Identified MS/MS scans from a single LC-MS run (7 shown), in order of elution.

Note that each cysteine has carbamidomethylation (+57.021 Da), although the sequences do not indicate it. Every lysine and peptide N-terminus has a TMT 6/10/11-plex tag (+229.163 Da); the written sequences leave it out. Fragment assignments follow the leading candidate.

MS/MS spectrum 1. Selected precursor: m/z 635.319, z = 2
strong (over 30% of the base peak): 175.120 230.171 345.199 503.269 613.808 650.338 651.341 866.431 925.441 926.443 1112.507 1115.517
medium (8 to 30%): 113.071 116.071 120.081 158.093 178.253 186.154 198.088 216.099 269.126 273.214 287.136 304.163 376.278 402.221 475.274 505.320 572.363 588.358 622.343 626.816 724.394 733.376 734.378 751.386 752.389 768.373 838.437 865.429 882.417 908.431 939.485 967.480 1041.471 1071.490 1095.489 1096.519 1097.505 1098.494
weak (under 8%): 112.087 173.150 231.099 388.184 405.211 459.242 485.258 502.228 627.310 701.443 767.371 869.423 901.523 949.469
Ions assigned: 112.087 [immonium R-NH3] | 120.081 [immonium F] | 158.093 [y1-NH3] | 175.120 [y1] | 230.171 [intact tag] | 287.136 [y2-NH3] | 304.163 [y2] | 345.199 [b1] | 388.184 [y3-NH3] | 402.221 [b2] | 405.211 [y3] | 475.274 [a3] | 485.258 [b3-H2O] | 502.228 [y4-NH3] | 503.269 [b3] | 622.343 [a4] | 650.338 [b4] | 733.376 [b5-H2O] | 751.386 [b5] | 767.371 [y6] | 865.429 [b6] | 925.441 [y8]
Possible identities:
  DGTFTNTER 99%

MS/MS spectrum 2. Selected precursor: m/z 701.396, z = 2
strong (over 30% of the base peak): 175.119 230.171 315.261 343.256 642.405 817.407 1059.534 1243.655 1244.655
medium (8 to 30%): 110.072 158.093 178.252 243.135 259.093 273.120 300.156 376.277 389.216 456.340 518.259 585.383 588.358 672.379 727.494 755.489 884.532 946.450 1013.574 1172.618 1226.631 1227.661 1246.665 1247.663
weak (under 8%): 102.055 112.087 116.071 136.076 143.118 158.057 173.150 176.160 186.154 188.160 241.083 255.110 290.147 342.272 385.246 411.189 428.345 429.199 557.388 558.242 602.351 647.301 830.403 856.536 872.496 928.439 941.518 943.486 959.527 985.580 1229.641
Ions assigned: 102.055 [immonium E] | 112.087 [immonium R-NH3] | 158.093 [y1-NH3] | 175.119 [y1] | 230.171 [intact tag] | 241.083 [internal EE-H2O] | 243.135 [internal IE] | 259.093 [internal EE] | 273.120 [y2-NH3] | 290.147 [y2] | 300.156 [internal IEG] | 315.261 [a1] | 343.256 [b1] | 389.216 [y3] | 428.345 [a2] | 429.199 [internal EGIE] | 456.340 [b2] | 518.259 [y4] | 557.388 [a3] | 585.383 [b3] | 642.405 [b4] | 647.301 [y5] | 727.494 [a5] | 755.489 [b5] | 817.407 [y7] | 856.536 [a6] | 884.532 [b6] | 928.439 [y8-H2O] | 946.450 [y8] | 985.580 [a7] | 1013.574 [b7] | 1059.534 [y9] | 1227.661 [b9]
Possible identities:
  IIEGIEEVDR 99%

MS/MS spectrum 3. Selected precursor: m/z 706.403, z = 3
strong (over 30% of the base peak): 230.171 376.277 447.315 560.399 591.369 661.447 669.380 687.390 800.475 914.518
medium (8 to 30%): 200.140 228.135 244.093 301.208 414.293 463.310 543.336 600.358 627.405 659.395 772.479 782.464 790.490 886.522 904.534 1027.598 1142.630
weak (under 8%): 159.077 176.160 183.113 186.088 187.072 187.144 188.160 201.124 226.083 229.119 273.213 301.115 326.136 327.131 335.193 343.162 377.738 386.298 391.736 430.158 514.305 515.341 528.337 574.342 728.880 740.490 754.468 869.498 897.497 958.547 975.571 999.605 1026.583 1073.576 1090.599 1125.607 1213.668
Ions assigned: 159.077 [internal EG-CO] | 183.113 [internal SI-H2O] | 186.088 [internal AN] | 187.072 [internal EG] | 200.140 [internal IN-CO] | 201.124 [internal SI] | 226.083 [internal NE-H2O] | 228.135 [internal IN] | 229.119 [internal ID] | 230.171 [intact tag] | 244.093 [internal NE] | 273.213 [a1] | 301.115 [internal DAN] | 301.208 [b1] | 343.162 [internal NID] | 376.277 [y1] | 386.298 [a2] | 414.293 [b2] | 430.158 [internal DANE] | 447.315 [y2] | 515.341 [a3] | 543.336 [b3] | 560.399 [y3] | 600.358 [b4] | 659.395 [a5] | 661.447 [y4] | 669.380 [b5-H2O] | 687.390 [b5] | 772.479 [y5-H2O] | 782.464 [b6-H2O] | 790.490 [y5] | 800.475 [b6] | 886.522 [y6-H2O] | 897.497 [b7-NH3] | 904.534 [y6] | 914.518 [b7] | 958.547 [y7-NH3] | 975.571 [y7] | 999.605 [a8] | 1027.598 [b8] | 1073.576 [y8-NH3] | 1090.599 [y8] | 1125.607 [b9-NH3] | 1142.630 [b9] | 1213.668 [b10]
Possible identities:
  AIEGSINIDANETLAK 99%

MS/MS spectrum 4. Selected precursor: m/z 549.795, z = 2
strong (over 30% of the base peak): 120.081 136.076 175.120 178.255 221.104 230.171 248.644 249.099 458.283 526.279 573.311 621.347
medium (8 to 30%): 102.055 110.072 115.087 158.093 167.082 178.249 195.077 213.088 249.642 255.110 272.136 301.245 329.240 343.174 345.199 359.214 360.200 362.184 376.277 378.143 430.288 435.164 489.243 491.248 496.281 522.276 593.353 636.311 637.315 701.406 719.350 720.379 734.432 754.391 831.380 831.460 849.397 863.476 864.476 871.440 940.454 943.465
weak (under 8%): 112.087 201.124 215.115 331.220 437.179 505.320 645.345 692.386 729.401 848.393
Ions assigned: 112.087 [immonium R-NH3] | 120.081 [immonium F] | 158.093 [y1-NH3] | 175.120 [y1] | 215.115 [y2-NH3] | 230.171 [intact tag] | 345.199 [b1] | 362.184 [y3-NH3] | 430.288 [a2] | 458.283 [b2] | 526.279 [y4] | 573.311 [b3] | 692.386 [a4] | 720.379 [b4] | 754.391 [y6]
Possible identities:
  DIDFFGR 98%
Probable second peptide in the scan: VEYIEM[Oxidation]FEANR [z=3] - 360.200 [y3] | 489.243 [y4] | 621.347 [b3] | 636.311 [y5] | 734.432 [b4] | 863.476 [b5]

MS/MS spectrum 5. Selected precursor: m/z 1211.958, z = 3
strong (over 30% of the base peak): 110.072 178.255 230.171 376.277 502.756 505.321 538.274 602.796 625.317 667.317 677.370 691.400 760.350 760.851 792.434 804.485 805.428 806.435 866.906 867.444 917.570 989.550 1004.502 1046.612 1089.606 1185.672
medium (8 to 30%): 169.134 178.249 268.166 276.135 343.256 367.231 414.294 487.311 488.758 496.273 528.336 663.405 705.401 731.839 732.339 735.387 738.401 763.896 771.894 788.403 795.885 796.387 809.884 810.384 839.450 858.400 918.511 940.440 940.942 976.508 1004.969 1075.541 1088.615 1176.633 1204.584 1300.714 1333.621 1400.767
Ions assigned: 110.072 [immonium H] | 230.171 [intact tag] | 268.166 [internal PVA] | 276.135 [internal FQ] | 367.231 [b1] | 376.277 [y1] | 487.311 [y2-H2O] | 496.273 [b2] | 502.756 [b6²⁺] | 505.321 [y2] | 538.274 [b7²⁺] | 602.796 [b8²⁺] | 625.317 [b3] | 667.317 [b9²⁺] | 677.370 [y4] | 731.839 [b10²⁺] | 732.339 [b10²⁺ isotope] | 738.401 [b4] | 760.350 [b11²⁺] | 760.851 [b11²⁺ isotope] | 788.403 [y5-NH3] | 805.428 [y5] | 809.884 [b12²⁺] | 810.384 [b12²⁺ isotope] | 839.450 [a5] | 858.400 [b13-NH3²⁺] | 866.906 [b13²⁺] | 867.444 [b5] | 918.511 [y6] | 940.440 [b14²⁺] | 940.942 [b14²⁺ isotope] | 976.508 [a6] | 989.550 [y7] | 1004.502 [b6] | 1075.541 [b7] | 1088.615 [y8] | 1185.672 [y9] | 1204.584 [b8] | 1333.621 [b9] | 1400.767 [y11]
Possible identities:
  HEELEHAEEEGVNFQLLTNPVAIQGDEK 99%

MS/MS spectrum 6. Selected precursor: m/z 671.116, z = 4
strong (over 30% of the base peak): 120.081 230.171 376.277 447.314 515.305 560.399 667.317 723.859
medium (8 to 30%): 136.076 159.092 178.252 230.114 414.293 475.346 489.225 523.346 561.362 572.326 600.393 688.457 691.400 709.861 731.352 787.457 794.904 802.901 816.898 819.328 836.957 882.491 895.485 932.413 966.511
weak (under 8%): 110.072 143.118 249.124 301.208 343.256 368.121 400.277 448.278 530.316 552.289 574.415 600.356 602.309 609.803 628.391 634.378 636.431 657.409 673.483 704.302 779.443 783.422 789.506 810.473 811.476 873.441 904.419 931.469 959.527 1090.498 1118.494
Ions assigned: 110.072 [immonium H] | 120.081 [immonium F] | 159.092 [immonium W] | 230.114 [internal TQ] | 230.171 [intact tag] | 249.124 [internal FT] | 301.208 [b1] | 368.121 [internal HDD] | 376.277 [y1] | 400.277 [b2] | 447.314 [y2] | 515.305 [b3] | 552.289 [b9²⁺] | 560.399 [y3] | 609.803 [b10²⁺] | 667.317 [b11²⁺] | 688.457 [y4] | 691.400 [b5-H2O] | 723.859 [b12²⁺] | 789.506 [y5] | 816.898 [b13²⁺] | 873.441 [b14²⁺] | 966.511 [b8]
Possible identities:
  AVDPPGEAHDDLWIFTQLAK 99%

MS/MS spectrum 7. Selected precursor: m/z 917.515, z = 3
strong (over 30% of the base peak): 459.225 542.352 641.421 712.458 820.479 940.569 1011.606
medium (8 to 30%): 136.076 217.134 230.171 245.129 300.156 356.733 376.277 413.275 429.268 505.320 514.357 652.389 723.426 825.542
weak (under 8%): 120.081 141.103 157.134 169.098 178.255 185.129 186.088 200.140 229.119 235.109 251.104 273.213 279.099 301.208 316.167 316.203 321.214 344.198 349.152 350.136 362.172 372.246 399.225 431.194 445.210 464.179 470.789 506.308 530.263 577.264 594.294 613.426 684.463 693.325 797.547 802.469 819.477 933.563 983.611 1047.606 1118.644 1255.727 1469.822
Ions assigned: 120.081 [immonium F] | 136.076 [immonium Y] | 141.103 [internal AP-CO] | 157.134 [internal AI-CO] | 169.098 [internal AP] | 185.129 [internal AI] | 186.088 [internal AN] | 217.134 [internal PF-CO] | 229.119 [internal ID] | 230.171 [intact tag] | 235.109 [internal YA] | 245.129 [internal PF] | 251.104 [internal DY-CO] | 273.213 [a1] | 279.099 [internal DY] | 300.156 [internal AID] | 301.208 [b1] | 316.167 [internal APF] | 344.198 [internal PFV] | 349.152 [internal YAN] | 350.136 [internal DYA] | 362.172 [internal FVD] | 372.246 [b2] | 376.277 [y1] | 399.225 [internal VAID] | 429.268 [b3] | 431.194 [internal DAPF] | 445.210 [internal PAFE] | 459.225 [internal PFVD] | 464.179 [internal DYAN] | 505.320 [y2] | 514.357 [a4] | 542.352 [b4] | 613.426 [a5] | 641.421 [b5] | 652.389 [y3] | 684.463 [a6] | 693.325 [internal PFVDYA] | 712.458 [b6] | 723.426 [y4] | 797.547 [a7] | 802.469 [y5-H2O] | 820.479 [y5] | 825.542 [b7] | 933.563 [y6] | 940.569 [b8] | 983.611 [a9] | 1011.606 [b9] | 1047.606 [y7] | 1118.644 [y8] | 1255.727 [b11] | 1469.822 [b13]
Possible identities:
  AAGIVAIDAPFVDYANIPAFEK 99%

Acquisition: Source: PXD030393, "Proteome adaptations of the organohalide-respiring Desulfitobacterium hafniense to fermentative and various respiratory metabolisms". Taxonomy: Desulfitobacterium hafniense DCB-2. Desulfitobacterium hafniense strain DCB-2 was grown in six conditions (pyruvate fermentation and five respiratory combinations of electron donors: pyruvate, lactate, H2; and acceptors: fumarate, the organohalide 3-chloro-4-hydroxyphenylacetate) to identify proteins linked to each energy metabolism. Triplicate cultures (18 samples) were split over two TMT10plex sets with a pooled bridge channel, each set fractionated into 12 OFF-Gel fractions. Proteolysis: trypsin. The instrument was Orbitrap Fusion Lumos, and the fragmentation method was HCD.